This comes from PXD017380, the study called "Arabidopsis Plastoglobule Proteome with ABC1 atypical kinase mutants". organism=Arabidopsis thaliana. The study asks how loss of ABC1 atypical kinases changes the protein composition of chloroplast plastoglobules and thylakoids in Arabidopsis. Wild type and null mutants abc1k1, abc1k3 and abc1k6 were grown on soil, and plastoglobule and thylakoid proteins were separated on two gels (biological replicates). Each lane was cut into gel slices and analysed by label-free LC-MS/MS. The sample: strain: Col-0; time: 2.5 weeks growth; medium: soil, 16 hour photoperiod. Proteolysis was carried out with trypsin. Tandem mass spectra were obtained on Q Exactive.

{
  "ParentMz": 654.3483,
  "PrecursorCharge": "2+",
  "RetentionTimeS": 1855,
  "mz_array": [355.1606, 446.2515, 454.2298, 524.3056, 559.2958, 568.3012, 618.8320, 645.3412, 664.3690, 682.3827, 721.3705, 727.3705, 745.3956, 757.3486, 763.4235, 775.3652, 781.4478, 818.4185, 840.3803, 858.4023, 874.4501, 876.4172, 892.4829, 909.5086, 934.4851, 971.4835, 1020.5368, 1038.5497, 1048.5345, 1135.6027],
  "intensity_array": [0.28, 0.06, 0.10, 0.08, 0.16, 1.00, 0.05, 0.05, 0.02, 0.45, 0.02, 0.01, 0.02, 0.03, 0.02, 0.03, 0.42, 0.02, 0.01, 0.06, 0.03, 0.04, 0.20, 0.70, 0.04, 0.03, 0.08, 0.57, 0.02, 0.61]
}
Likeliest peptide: ATPEQVASYTLK
Confidence: high
Other contenders: n/a
Formula: C58H94N14O20; Theoretical neutral mass: 1306.6769 Da; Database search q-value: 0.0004; Measured neutral mass: 1306.682 Da; Residues whose order the peaks leave open: A7-S8, Y9-K12
Peak labels:
ion	m/z
int. PEQ	355.16
y8-H2O(2+)	446.25
int. PEQV	454.23
y4	524.31
y10-H2O(2+)	559.30
y10(2+)	568.30
y11(2+)	618.83
p-H2O(2+)	645.34
y6-H2O	664.37
y6	682.38
y7-H2O	763.42
y7	781.45
y8-NH3	892.48
y8	909.51
y9-H2O	1020.54
y9	1038.55
y10	1135.60